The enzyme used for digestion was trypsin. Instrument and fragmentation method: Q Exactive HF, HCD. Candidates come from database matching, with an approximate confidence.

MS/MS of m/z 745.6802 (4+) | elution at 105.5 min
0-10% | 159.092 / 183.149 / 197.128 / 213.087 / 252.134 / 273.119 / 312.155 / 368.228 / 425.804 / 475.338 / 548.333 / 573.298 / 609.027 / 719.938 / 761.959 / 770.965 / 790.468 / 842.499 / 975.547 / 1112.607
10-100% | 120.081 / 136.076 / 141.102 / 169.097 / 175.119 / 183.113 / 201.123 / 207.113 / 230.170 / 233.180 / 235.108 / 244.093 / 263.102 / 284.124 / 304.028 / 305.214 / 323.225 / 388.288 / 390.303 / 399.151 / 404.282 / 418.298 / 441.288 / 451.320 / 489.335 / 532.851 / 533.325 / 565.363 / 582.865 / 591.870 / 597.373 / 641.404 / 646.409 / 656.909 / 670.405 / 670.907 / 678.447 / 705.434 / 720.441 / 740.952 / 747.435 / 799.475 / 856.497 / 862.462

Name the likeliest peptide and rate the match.
(tmtpro)-IK(tmtpro)VDEFVTGNLSFDQINK(tmtpro)
Confidence: very high, 99%

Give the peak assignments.
451.32: y1; 565.36: y2; 678.45: y3; 418.30: b1; 425.80: b2++; 475.34: b3++; 532.85: b4++; 597.37: b5++; 670.91: b6++; 720.44: b7++; 770.97: b8++; 799.48: b9++; 856.50: b10++; 548.33: y2-NH3; 761.96: b8-H2O++; 790.47: b9-H2O++; 390.30: a1; 183.11: internal VT-H2O; 201.12: internal VT; 207.11: internal SF-CO; 235.11: internal SF; 244.09: internal DQ; 263.10: internal FD; 273.12: internal TGN; 120.08: Imm-F; 305.21: cleaved tag

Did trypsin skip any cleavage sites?
1, after K2.

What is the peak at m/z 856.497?
The peak at m/z 856.497 is the ion b10++, which here means the first 10 residues (IKVDEFVTGN), charge 2+.